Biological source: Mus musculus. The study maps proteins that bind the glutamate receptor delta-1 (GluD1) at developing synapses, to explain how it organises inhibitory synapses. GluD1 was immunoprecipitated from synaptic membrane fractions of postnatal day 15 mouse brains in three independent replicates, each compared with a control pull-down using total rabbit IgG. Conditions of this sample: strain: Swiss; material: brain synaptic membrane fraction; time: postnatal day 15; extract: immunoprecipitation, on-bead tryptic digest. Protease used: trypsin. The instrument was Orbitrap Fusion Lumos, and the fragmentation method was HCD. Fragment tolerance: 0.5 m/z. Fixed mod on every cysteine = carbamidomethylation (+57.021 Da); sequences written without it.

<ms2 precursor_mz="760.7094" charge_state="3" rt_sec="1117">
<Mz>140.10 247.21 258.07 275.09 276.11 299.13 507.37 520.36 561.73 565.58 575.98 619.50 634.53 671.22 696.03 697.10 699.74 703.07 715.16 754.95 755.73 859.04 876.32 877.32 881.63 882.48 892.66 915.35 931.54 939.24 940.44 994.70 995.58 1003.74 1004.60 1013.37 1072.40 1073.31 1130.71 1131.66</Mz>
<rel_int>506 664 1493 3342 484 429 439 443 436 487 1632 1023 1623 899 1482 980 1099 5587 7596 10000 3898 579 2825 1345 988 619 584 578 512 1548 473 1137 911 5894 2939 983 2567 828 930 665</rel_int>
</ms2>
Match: HHEDEIDHHSKEIERLQK
Confidence in the match: 0.99
Modified residues: none
Formula: C96H150N32O33
Theoretical neutral mass: 2279.1043 Da
Explained intensity: 73%
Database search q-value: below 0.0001
Observed mass: 2279.106 Da
Residues whose order the peaks leave open: H2-E3, E5-D7, E12-K18
Annotation: 754.95 parent-18^3, 715.16 y17^3, 1003.74 y16^2 or b16^2, 703.07 y11^2, 275.09 b2 or y2, 876.32 b7, 1072.40 y17^2, 575.98 b9^2, 634.53 y10^2, 939.24 y15^2, 258.07 y2-17 or b2-17, 877.32 b7 iso1, 994.70 y16-18^2 or b16-18^2, 619.50 b10^2, 881.63 y14^2, 1013.37 b8, 1130.71 y9, 1131.66 y9 iso1, 247.21 a2, 915.35 y7